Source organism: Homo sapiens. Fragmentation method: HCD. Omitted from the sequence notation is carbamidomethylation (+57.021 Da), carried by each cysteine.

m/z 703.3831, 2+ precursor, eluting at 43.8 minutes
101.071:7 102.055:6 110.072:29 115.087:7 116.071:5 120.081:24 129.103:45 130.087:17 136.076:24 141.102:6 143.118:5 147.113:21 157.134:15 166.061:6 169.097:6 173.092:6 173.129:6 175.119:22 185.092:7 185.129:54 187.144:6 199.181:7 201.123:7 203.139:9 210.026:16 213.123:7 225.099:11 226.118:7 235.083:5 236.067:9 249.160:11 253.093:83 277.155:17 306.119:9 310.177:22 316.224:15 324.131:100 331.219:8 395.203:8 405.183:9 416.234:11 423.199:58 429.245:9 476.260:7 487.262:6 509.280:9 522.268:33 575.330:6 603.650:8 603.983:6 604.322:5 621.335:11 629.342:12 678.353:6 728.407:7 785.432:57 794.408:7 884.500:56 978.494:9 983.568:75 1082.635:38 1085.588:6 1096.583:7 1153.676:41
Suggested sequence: DHAVVVGVYRPPP, secure
Modifications: none
Chemical formula: C65H100N18O17
Theoretical neutral mass: 1404.7514 Da
Precursor error: +0.2 ppm
Cleavages seen: 10 of 12
Order taken from the database: D1-H2, Y9-R10
Ion assignments:
101.071 7 unknown
102.055 6 unknown
110.072 29 imm(H)
115.087 7 unknown
116.071 5 y1
120.081 24 unknown
129.103 45 unknown
130.087 17 unknown
136.076 24 imm(Y)
141.102 6 unknown
143.118 5 unknown
147.113 21 unknown
157.134 15 unknown
166.061 6 unknown
169.097 6 unknown
173.092 6 unknown
173.129 6 unknown
175.119 22 unknown
185.092 7 unknown
185.129 54 unknown
187.144 6 unknown
199.181 7 unknown
201.123 7 unknown
203.139 9 unknown
210.026 16 unknown
213.123 7 y2
225.099 11 a2
226.118 7 unknown
235.083 5 b2-H2O
236.067 9 unknown
249.160 11 unknown
253.093 83 b2
277.155 17 unknown
306.119 9 b3-H2O
310.177 22 y3
316.224 15 unknown
324.131 100 b3
331.219 8 unknown
395.203 8 a4
405.183 9 unknown
416.234 11 unknown
423.199 58 b4
429.245 9 unknown
476.260 7 internal-GVYR
487.262 6 unknown
509.280 9 unknown
522.268 33 b5
575.330 6 unknown
603.650 8 unknown
603.983 6 unknown
604.322 5 unknown
621.335 11 b6
629.342 12 y5
678.353 6 b7
728.407 7 y6
785.432 57 y7
794.408 7 unknown
884.500 56 y8
978.494 9 unknown
983.568 75 y9
1082.635 38 y10
1085.588 6 unknown
1096.583 7 b10
1153.676 41 y11